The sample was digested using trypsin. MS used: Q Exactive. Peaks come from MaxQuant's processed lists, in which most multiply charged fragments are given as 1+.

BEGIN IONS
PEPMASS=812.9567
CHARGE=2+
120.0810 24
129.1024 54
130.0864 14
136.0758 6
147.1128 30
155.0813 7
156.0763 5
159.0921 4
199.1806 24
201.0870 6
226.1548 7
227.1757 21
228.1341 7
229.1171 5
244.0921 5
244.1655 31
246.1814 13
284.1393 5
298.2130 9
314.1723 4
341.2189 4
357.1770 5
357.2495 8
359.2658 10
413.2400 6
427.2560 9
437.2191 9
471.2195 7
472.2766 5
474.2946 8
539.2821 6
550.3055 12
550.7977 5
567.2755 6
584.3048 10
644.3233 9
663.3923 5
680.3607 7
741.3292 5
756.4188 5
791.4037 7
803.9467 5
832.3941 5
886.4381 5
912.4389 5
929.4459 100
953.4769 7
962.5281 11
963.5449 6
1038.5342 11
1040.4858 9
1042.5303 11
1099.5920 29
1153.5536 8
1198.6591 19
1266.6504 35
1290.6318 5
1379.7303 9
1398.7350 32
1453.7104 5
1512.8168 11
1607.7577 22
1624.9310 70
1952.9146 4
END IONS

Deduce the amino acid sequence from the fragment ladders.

The precursor at m/z 812.9567 with charge 2+ has a neutral mass of 1623.899 Da.

y ladder (C-terminus first), start = water + proton (19.018):
y1 147.1128: +128.0950 = K
y2 246.1814: +99.0686 = V
y3 359.2658: +113.0844 = L/I
y4 474.2946: +115.0288 = D
y? 962.5281: +488.2335 = unidentified residues
y? 1099.5920: +137.0639 = H
y? 1198.6591: +99.0671 = V
y? 1398.7350: +200.0759 = a gap that could be A + E
From the final y ion to the whole peptide (MH+): 226.17 = a mass that would fit L/I + L/I

b series, read from the N-terminus, starting from a proton (1.007):
b2 227.1757: +226.1684 = a mass that would fit L/I + L/I
b3 298.2130: +71.0373 = A
b4 427.2560: +129.0430 = E
b? 1038.5342: +611.2782 = unidentified residues
b? 1266.6504: +228.1162 = a gap that could be D + L/I, or E + V
b? 1379.7303: +113.0799 = L/I
Gap between the last b ion and the whole peptide (MH+, less water): 227.17 = a gap that could be K + V

Across the two ladders, b 1038.5342 to the complement of y 962.5281: 375.15 = unidentified residues
Across the two ladders, b 1038.5342 to the complement of y 474.2946: 113.08 = L/I

Together the steps give <gap 226.1684>AEVH<gap 375.15>LDLVK, with each open stretch written as its mass. Each L may be isoleucine.

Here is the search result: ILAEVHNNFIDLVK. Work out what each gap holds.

226.1684 Da is IL, whose residues add up to 226.168.
375.15 Da is NNF, whose residues add up to 375.154.
The peptide's calculated mass is 1623.898 Da.

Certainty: very strong
Peaks accounted for: 129.1024 is y1-H2O, 1266.6504 is b11, 1398.7350 is y12, 147.1128 is y1, 1099.5920 is y9, 120.0810 is immonium F, 199.1806 is a2, 227.1757 is b2, 1198.6591 is y10, 130.0864 is y1-NH3, 246.1814 is y2, 1038.5342 is b9, 962.5281 is y8, 359.2658 is y3, 298.2130 is b3, 1379.7303 is b12, 427.2560 is b4, 474.2946 is y4, 413.2400 is int(LAEV), 803.9467 is parent-H2O++, 756.4188 is y13++, 314.1723 is int(LAE)